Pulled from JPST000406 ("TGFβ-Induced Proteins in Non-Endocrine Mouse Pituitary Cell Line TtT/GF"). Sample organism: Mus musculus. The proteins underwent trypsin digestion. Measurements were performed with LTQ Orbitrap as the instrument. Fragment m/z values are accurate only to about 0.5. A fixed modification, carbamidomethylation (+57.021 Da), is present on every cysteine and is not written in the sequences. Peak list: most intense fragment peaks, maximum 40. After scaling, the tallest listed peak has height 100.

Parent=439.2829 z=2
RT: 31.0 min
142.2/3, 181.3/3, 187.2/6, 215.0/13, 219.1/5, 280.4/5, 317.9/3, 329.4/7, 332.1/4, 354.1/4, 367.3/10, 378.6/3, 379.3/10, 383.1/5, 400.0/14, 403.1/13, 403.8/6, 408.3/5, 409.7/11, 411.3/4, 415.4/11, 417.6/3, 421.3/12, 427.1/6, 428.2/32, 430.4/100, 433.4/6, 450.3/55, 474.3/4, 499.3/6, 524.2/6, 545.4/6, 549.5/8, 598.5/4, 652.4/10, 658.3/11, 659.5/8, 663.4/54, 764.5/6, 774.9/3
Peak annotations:
mz,ion
187.2,a2
215.0,b2
280.4,y2
379.3,y3
411.3,b4-NH3
428.2,b4
430.4,parent-H2O²⁺
450.3,y4
499.3,b5
549.5,y5
598.5,b6
663.4,y6
764.5,y7
Assignment: LTNVAVVR(+6.02) (high)
Modifications: a heavy SILAC label on R8; Error: +2.8 ppm; Intensity explained: 62%; Bond coverage: 6 of 7; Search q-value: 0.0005; Protein's organism: Mus musculus; Measured neutral mass: 876.551 Da